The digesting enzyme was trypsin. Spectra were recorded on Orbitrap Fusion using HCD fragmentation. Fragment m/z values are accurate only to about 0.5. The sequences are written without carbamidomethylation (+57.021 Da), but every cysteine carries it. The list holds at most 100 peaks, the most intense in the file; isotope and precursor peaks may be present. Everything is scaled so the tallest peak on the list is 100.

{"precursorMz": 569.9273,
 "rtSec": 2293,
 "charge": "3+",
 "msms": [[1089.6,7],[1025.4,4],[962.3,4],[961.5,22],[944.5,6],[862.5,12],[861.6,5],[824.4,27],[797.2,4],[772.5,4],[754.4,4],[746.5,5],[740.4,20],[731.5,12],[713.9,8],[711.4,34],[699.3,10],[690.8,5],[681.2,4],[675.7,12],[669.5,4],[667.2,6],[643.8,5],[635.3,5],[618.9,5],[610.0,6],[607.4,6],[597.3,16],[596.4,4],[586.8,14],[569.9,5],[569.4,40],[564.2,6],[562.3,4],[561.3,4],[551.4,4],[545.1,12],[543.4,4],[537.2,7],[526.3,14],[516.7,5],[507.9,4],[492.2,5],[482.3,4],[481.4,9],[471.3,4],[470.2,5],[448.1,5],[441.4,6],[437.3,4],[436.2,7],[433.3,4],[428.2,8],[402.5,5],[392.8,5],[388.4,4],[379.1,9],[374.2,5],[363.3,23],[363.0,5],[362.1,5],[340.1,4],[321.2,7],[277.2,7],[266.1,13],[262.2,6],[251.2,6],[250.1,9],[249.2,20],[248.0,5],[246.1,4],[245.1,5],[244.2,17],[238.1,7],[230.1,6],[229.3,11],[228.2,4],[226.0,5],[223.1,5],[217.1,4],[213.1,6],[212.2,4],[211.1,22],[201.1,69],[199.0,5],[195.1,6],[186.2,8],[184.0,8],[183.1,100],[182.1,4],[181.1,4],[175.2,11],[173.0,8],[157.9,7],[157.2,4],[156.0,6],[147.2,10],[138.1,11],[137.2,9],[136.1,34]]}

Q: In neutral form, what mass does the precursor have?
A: Taking the proton mass 1.00728 off the m/z and then multiplying by 3 gives 1706.760 Da.

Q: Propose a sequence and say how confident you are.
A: EVENM[+15.9949]GAHLNAYTSR (confident)

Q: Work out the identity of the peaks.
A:
  175.2 y(1)
  262.2 y(2)
  363.3 y(3)
  526.3 y(4)
  597.3 y(5)
  711.4 y(6)
  824.4 y(7)
  961.5 y(8)
  481.4 y(8)++
  516.7 y(9)++
  1089.6 y(10)
  545.1 y(10)++
  618.9 y(11)++
  675.7 y(12)++
  740.4 y(13)++
  244.2 y(2)-H2O
  731.5 y(13)-H2O++
  211.1 b(2)-H2O
  340.1 b(3)-H2O
  201.1 a(2)
  136.1 immonium Y

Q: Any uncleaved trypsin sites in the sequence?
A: There are none.

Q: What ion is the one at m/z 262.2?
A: The ion observed at m/z 262.2 is y(2). It represents the last 2 residues (SR), charge 1+.

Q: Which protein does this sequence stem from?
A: Mitochondrial-processing peptidase subunit beta (AB1Y20_022992, A0AB34JEX8), residues 90 to 104.

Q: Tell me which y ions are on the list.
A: y1, y2, y3, y4, y5, y6, y7, y8, y9, y10, y11, y12 and y13.